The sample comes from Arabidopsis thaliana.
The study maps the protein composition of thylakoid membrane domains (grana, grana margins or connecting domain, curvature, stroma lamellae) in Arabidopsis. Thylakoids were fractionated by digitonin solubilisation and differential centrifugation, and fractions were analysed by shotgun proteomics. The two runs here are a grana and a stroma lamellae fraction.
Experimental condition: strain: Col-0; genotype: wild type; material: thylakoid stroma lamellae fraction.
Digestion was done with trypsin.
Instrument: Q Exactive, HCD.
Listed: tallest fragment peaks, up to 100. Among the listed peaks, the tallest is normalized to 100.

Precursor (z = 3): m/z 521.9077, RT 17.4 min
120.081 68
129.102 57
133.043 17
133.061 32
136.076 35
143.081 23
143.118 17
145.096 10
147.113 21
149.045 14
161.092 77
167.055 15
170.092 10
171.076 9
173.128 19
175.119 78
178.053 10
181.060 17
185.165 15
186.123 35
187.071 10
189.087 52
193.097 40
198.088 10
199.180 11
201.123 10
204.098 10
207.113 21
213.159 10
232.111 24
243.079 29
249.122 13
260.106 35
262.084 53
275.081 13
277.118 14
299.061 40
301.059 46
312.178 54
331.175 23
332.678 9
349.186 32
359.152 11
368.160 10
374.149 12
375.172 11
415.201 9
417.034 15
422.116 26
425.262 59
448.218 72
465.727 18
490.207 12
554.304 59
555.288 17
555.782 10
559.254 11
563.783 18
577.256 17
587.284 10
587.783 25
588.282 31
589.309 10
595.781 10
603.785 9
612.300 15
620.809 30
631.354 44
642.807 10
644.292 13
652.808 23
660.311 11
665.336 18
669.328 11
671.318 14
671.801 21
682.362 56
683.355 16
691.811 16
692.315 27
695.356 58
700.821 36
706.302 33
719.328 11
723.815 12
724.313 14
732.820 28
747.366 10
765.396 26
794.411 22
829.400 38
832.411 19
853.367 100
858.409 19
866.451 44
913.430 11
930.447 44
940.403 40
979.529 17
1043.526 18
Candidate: VC[Carbamidomethyl]NM[Oxidation]LTM[Oxidation]QELHR
Certainty: firm
Mods: carbamidomethylation on C2, oxidation on M4 and oxidation on M7
Molecular formula: C62H106N20O21S3
Intensity explained: 35%
Backbone bonds with an ion: 11 of 11
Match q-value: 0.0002
Ion assignments:
* 175.119 = y1 +R
* 312.178 = y2 +H
* 425.262 = y3 +L
* 554.304 = y4 +E
* 682.362 = y5 +Q
* 829.400 = y6 +M[Oxidation]
* 415.201 = y6++
* 930.447 = y7 +T
* 465.727 = y7++
* 1043.526 = y8 +L
* 595.781 = y9++ +M[Oxidation]
* 652.808 = y10++ +N
* 732.820 = y11++ +C[Carbamidomethyl]
* 260.106 = b2 +VC[Carbamidomethyl]
* 374.149 = b3 +N
* 665.336 = y5-NH3
* 332.678 = y5-H2O++
* 765.396 = y6-CH4SO
* 866.451 = y7-CH4SO
* 913.430 = y7-NH3
* 979.529 = y8-CH4SO
* 563.783 = y9-CH4SO++
* 620.809 = y10-CH4SO++
* 644.292 = y10-NH3++
* 700.821 = y11-CH4SO++
* 723.815 = y11-H2O++
* 724.313 = y11-NH3++
* 671.318 = b6-CH4SO
* 232.111 = a2
* 375.172 = int. NM[Oxidation]L
* 422.116 = int. C[Carbamidomethyl]NM[Oxidation]
* 133.043 = C(cam) immonium